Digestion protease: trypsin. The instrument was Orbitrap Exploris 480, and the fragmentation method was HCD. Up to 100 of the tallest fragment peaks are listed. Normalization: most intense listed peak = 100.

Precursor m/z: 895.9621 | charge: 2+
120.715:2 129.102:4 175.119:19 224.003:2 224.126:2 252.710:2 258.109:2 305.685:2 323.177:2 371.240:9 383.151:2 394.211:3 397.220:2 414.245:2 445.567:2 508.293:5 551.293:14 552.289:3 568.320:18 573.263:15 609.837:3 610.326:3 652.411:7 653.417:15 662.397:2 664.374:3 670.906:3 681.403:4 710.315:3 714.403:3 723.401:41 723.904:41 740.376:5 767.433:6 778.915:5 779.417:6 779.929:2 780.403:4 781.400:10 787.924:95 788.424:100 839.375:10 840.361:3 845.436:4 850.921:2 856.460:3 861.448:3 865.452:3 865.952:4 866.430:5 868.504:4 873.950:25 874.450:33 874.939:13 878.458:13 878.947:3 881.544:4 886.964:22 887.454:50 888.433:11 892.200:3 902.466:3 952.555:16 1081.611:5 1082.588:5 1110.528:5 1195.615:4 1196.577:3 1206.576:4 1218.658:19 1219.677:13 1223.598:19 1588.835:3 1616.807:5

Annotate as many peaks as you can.
175.119 → y1
394.211 → internal PGPAA
397.220 → y4-NH3
414.245 → y4
551.293 → y6-NH3
568.320 → y6
573.263 → b5
609.837 → y12²⁺
664.374 → y7-NH3
681.403 → y7
710.315 → b6
714.403 → y14-H2O²⁺
723.401 → y14²⁺
723.904 → y14²⁺ 13C
778.915 → y15-H2O²⁺
779.417 → y15-NH3²⁺
787.924 → y15²⁺
788.424 → y15²⁺ 13C
839.375 → b7
845.436 → y16²⁺
886.964 → parent-H2O²⁺
887.454 → parent-NH3²⁺
952.555 → y10
1081.611 → y11
1110.528 → b10
1206.576 → b11-NH3
1218.658 → y12
1223.598 → b11
1616.807 → b16

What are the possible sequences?
TDEARHEASILPGPAAR, confident, 99%

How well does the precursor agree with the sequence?
The calculated m/z equals 895.9608; accordingly, the error equals +1.4 ppm.

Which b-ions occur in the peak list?
b5, b6, b7, b10, b11 and b16.